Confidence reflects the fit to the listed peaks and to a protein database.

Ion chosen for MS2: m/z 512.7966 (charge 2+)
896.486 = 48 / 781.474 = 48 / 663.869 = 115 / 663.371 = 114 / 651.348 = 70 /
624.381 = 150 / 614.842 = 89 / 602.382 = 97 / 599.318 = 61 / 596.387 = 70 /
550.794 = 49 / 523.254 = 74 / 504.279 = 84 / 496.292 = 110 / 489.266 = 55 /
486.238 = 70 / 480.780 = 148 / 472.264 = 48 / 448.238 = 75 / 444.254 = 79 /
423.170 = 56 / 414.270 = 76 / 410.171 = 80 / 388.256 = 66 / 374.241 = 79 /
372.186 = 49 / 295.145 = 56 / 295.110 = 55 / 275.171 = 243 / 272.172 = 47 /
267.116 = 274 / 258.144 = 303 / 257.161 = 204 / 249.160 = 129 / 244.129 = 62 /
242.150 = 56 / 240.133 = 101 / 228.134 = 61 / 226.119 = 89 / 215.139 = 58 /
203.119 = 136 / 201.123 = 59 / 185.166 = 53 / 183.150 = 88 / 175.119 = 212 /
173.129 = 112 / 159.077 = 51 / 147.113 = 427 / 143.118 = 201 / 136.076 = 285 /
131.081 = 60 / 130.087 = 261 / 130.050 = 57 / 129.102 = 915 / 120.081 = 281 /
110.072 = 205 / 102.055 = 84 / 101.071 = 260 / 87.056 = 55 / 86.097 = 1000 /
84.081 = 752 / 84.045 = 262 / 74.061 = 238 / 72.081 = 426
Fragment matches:
  72.081 imm. V
  84.045 imm. Q-NH3
  84.081 imm. K-NH3
  86.097 imm. L/I
  101.071 imm. Q
  120.081 imm. F
  129.102 y1-H2O
  130.087 y1-NH3
  147.113 y1
  226.119 b2-H2O
  244.129 b2
  257.161 y2-H2O
  258.144 y2-NH3
  275.171 y2
  374.241 y3
  410.171 int DFF
  504.279 parent-NH3++
  523.254 int DFFL
  651.348 b5
  896.486 y7
Ranking:
* KDFFLVQK: firm
PTMs: none | Formula: C50H77N11O12 | Calculated monoisotopic mass: 1023.5753 Da | Error: +3.2 ppm | Matched intensity: 58% | Bonds covered: 5 of 7 | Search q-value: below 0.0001 | Neutral mass: 1023.579 Da

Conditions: The sample material stems from Mus musculus. Recorded for this sample: strain: NRAS-mutated mouse melanoma cells; material: cultured melanoma cells; medium: HAM F-12 with 10% fetal bovine serum; extract: anti-ARAF immunoprecipitation, on-bead tryptic digest. The protease used was trypsin. Mass spectrometer Q Exactive HF-X, fragmentation HCD.